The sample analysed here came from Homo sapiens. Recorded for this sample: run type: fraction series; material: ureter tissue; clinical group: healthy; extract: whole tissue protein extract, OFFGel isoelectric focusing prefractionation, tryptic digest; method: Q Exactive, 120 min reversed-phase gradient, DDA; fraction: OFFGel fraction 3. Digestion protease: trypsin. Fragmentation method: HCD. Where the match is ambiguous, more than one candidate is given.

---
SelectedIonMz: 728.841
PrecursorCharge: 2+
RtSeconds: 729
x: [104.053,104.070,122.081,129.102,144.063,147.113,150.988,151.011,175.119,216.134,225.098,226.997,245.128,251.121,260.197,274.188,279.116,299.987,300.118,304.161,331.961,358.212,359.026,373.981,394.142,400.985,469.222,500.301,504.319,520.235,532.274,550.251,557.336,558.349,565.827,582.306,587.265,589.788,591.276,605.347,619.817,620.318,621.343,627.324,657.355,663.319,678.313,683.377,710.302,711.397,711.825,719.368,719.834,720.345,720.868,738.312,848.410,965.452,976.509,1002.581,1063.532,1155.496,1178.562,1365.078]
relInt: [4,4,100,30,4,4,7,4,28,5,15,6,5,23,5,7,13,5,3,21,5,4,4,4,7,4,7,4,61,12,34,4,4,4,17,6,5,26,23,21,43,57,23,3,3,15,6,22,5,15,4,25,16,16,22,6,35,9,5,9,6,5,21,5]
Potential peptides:
* MFDSKEKASEER - very high
Modified residues: none
Molecular formula: C60H97N17O23S
Backbone bonds with an ion: 10 of 11
Source protein: Synemin (SYNM, O15061)
Taxon: Homo sapiens
Residues whose order the peaks leave open: S9-E10
Fragment ions: 104.05 is Imm-M, 175.12 is y1, 251.12 is a2, 279.12 is b2, 304.16 is y2, 394.14 is b3, 469.22 is b8^2, 520.24 is y4, 532.27 is y9^2, 589.79 is y10^2, 591.28 is y5, 663.32 is y11^2, 719.37 is y6, 719.83 is parent-18^2, 738.31 is b6, 848.41 is y7, 976.51 is y8, 1063.53 is y9, 1178.56 is y10